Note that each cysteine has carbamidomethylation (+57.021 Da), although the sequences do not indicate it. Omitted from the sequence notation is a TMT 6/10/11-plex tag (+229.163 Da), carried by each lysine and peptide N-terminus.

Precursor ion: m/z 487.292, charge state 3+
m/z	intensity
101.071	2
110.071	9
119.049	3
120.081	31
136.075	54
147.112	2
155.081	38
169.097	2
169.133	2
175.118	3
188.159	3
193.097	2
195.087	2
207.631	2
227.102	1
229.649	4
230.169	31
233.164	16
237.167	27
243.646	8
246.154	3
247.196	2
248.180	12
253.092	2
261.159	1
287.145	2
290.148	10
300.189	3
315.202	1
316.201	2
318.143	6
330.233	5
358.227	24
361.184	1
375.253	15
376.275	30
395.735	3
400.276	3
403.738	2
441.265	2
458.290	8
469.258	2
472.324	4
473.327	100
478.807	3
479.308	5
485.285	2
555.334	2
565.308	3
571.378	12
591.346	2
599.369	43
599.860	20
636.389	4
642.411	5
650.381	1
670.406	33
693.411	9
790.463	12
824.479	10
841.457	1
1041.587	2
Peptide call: QQLAPGYPK
Certainty: 99%
Alternatives: none
Modified residues: only the fixed ones; Backbone bonds with an ion: 7 of 8; Neutral mass: 1458.854 Da
Fragment ions: y1 (376.28), y2 (473.33), y2^2+ (237.17), y3 (636.39), y4 (693.41), y5 (790.46), y5^2+ (395.74), b1 (358.23), b3 (599.37), b4 (670.41), b6 (824.48), b2-17 (469.26), a1 (330.23), a2 (458.29), a3 (571.38), a4 (642.41), int. PG (155.08), int. AP (169.10), int. PGY (318.14), imm(Q) (101.07), imm(Y) (136.08), cleaved tag (230.17)

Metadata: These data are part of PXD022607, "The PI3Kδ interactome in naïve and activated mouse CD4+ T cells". Sample origin: Mus musculus. Conditions of this sample: material: CD4+ T cell blasts; extract: streptavidin affinity purification; mixed: p110δ-AviTag vs control pull-down, unstimulated vs TCR-stimulated. The proteins had been digested by trypsin. These are HCD spectra acquired on Q Exactive Plus.